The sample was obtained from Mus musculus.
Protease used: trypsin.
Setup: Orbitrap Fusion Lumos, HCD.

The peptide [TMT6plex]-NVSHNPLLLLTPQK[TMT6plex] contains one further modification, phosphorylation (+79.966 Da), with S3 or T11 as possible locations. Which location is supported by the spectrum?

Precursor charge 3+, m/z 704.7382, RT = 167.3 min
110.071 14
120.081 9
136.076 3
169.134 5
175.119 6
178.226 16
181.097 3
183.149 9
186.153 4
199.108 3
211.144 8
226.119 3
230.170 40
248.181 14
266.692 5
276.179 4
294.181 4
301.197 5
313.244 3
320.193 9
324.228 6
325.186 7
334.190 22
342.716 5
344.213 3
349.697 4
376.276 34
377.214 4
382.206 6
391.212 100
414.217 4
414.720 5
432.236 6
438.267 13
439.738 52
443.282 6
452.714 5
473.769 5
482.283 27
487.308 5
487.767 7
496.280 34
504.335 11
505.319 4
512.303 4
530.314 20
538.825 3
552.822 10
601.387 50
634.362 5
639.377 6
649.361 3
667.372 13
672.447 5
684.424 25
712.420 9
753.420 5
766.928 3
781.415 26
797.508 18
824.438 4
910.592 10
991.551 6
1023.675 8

The modification lies on T11, hence [TMT6plex]-NVSHNPLLLLT[Phospho]PQK[TMT6plex]. The ion evidence from b5++ at 391.212, b6++ at 439.738 and b7++ at 496.280 matches a modified T11 and not a modification on S3.

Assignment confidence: high, 99%
Annotation: 376.28 y1, 504.34 y2, 601.39 y3, 301.20 y3++, 344.21 b1, 443.28 b2, 530.31 b3, 667.37 b4, 334.19 b4++, 781.42 b5, 391.21 b5++, 439.74 b6++, 991.55 b7, 496.28 b7++, 552.82 b8++, 487.31 y2-NH3, 684.42 y4-H3PO4, 342.72 y4-H3PO4++, 797.51 y5-H3PO4, 910.59 y6-H3PO4, 1023.68 y7-H3PO4, 512.30 b3-H2O, 649.36 b4-H2O, 325.19 b4-H2O++, 382.21 b5-H2O++, 487.77 b7-NH3++, 639.38 a4, 753.42 a5, 183.15 int(PL-CO), 211.14 int(PL), 226.12 int(PQ), 324.23 int(PLL), 110.07 Imm-H, 230.17 tag ion